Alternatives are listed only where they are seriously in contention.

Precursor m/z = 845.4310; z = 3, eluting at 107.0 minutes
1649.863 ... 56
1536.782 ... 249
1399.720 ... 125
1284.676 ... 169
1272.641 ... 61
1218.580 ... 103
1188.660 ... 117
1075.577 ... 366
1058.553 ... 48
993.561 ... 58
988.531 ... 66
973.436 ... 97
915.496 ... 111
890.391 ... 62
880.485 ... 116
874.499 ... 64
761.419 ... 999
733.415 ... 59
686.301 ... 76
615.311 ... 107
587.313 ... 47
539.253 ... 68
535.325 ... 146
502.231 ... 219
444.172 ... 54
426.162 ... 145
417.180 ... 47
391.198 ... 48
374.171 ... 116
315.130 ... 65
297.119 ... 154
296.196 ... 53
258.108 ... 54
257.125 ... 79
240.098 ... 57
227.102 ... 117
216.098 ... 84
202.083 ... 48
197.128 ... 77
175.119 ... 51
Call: EGQELEGFTVQQISNIPEFQLK
ID confidence: confident
Mods: none | Theoretical neutral mass: 2533.2700 Da | Error: +0.4 ppm | Residues whose order the peaks leave open: E1-Q3, L5-E6, G7-F8, T9-Q11, S14-N15, P17-E18, F19-K22
Identified fragments: 761.42 is y6, 1075.58 is y9, 502.23 is internal PEFQ, 297.12 is b3-H2O, 535.33 is y4, 426.16 is b4-H2O, 1188.66 is y10, 227.10 is internal PE, 374.17 is internal PEF, 615.31 is internal PEFQL, 1218.58 is b11, 973.44 is b9-H2O, 257.13 is internal QQ, 686.30 is b6, 539.25 is b5-H2O, 315.13 is b3, 874.50 is y7, 890.39 is b8, 240.10 is internal QE-H2O, 258.11 is internal QE, 444.17 is b4, 202.08 is internal SN, 1058.55 is y9-NH3

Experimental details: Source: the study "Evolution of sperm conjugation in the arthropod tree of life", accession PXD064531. Sample details: organism: Cuerna striata; material: spermatostyles (pooled from several males); extract: SDS-PAGE gel slice, in-gel tryptic digest; fraction: gel slice 2. Digestion enzyme: trypsin. Instrument of acquisition: Orbitrap Fusion Lumos.